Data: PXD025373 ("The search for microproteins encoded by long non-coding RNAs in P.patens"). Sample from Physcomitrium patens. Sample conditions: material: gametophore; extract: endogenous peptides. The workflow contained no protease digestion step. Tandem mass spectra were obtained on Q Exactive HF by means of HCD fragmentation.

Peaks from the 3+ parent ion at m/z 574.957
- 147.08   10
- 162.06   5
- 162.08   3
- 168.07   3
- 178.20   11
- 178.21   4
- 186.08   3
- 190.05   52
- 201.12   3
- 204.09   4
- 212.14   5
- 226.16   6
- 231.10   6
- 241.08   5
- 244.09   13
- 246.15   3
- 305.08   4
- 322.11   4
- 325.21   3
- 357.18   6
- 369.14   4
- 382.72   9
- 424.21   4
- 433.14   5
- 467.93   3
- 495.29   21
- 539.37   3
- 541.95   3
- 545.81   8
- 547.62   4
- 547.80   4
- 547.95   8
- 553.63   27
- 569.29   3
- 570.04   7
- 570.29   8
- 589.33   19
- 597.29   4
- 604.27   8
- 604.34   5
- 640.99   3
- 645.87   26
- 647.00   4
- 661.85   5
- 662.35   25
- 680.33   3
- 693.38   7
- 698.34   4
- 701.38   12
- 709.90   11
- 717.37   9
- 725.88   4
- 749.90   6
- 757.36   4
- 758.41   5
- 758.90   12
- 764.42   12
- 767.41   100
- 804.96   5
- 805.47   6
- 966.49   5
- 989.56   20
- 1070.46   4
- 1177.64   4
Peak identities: 246.15 (y3 +GLG) | 693.38 (y7) | 764.42 (y8 +A) | 989.56 (y10 +PK) | 495.29 (y10++) | 545.81 (y11++ +T) | 1177.64 (y12 +S) | 589.33 (y12++) | 645.87 (y13++ +L) | 709.90 (y14++ +Q) | 767.41 (y15++ +D) | 190.05 (b1 +(+42.01)-M(+15.99)) | 305.08 (b2 +D) | 433.14 (b3 +Q) | 701.38 (y14-NH3++) | 758.41 (y15-H2O++) | 758.90 (y15-NH3++) | 241.08 (b2-CH4SO) | 369.14 (b3-CH4SO) | 966.49 (b9-CH4SO) | 162.06 (a1) | 553.63 (precursor-CH4SO+++) | 201.12 (internal LS) | 226.16 (internal PK) | 244.09 (internal DQ) | 357.18 (internal DQL)
Assignment: (+42.01)-M(+15.99)DQLSTPKAGRPHGLG - 0.99
PTMs: acetylation on the N-terminus and oxidation on M1
Share of listed intensity explained: 65%
Organism: Physcomitrium patens
Measured neutral mass: 1721.849 Da
Stretches of unproven order: P7-K8, G10-H13, G14-G16